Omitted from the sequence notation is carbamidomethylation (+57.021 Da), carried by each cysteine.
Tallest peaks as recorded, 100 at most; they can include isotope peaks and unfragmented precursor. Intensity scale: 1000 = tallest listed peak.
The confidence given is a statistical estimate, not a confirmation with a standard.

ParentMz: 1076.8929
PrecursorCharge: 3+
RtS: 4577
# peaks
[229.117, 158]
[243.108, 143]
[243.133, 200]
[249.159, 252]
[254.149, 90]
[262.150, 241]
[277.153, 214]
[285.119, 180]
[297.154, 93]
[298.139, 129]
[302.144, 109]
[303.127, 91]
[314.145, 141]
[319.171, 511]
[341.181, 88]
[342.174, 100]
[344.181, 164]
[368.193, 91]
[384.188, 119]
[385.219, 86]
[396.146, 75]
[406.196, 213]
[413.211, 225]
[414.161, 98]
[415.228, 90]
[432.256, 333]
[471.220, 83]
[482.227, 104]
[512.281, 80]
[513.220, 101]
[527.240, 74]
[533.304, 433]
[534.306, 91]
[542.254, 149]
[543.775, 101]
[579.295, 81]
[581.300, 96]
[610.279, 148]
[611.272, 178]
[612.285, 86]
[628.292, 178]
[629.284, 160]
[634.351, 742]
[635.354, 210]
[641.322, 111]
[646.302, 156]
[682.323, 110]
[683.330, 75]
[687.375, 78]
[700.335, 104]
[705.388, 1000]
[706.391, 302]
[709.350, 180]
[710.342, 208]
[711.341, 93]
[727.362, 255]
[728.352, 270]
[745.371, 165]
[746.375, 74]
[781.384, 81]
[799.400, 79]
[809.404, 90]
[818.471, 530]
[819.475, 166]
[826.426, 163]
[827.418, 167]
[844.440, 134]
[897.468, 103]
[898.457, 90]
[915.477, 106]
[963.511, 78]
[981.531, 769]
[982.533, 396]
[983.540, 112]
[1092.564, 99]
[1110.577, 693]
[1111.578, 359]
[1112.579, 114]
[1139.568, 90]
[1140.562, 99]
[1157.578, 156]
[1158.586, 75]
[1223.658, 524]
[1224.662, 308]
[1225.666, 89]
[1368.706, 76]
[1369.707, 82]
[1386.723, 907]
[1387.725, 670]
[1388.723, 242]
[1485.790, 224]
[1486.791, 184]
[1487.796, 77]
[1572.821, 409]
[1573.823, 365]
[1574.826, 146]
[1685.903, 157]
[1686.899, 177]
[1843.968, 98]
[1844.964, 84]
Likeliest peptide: TLESNTVVAGGGAVESALSVYLEYLATTLGSR [99%]
Elemental formula: C141H230N36O50; Calculated monoisotopic mass: 3227.6562 Da; Precursor mass error: +0.2 ppm; Intensity explained: 79%; Bond coverage: 21 of 31; Observed mass: 3227.657 Da; Order not shown by the fragments: T1-E3, S4-T6, G10-A13, V14-E15, S16-A17, S31-R32
Peak assignments: 229.117 is internal VE; 243.108 is internal AGGG; 243.133 is internal LE; 249.159 is internal YL-CO; 262.150 is y2; 277.153 is internal YL; 285.119 is internal SNT-H2O; 302.144 is y3-NH3; 303.127 is internal SNT; 319.171 is y3; 344.181 is b3; 406.196 is internal YLE; 415.228 is y4-NH3; 432.256 is y4; 527.240 is b5-H2O; 533.304 is y5; 534.306 is y5 isotope; 628.292 is b6-H2O; 634.351 is y6; 635.354 is y6 isotope; 646.302 is b6; 687.375 is y7-H2O; 705.388 is y7; 706.391 is y7 isotope; 727.362 is b7-H2O; 745.371 is b7; 746.375 is b7 isotope; 818.471 is y8; 819.475 is y8 isotope; 826.426 is b8-H2O; 827.418 is b8-NH3; 844.440 is b8; 897.468 is b9-H2O; 898.457 is b9-NH3; 915.477 is b9; 981.531 is y9; 982.533 is y9 isotope; 983.540 is y9 2nd isotope; 1092.564 is y10-H2O; 1110.577 is y10; 1111.578 is y10 isotope; 1112.579 is y10 2nd isotope; 1139.568 is b13-H2O; 1140.562 is b13-H2O isotope; 1157.578 is b13; 1158.586 is b13 isotope; 1223.658 is y11; 1224.662 is y11 isotope; 1225.666 is y11 2nd isotope; 1368.706 is y12-H2O; 1369.707 is y12-NH3; 1386.723 is y12; 1387.725 is y12 isotope; 1388.723 is y12 2nd isotope; 1485.790 is y13; 1486.791 is y13 isotope; 1487.796 is y13 2nd isotope; 1572.821 is y14; 1573.823 is y14 isotope; 1574.826 is y14 2nd isotope; 1685.903 is y15; 1686.899 is y15 isotope; 1843.968 is y17; 1844.964 is y17 isotope

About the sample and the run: Digestion of the proteins employed trypsin. Fragmentation used: HCD.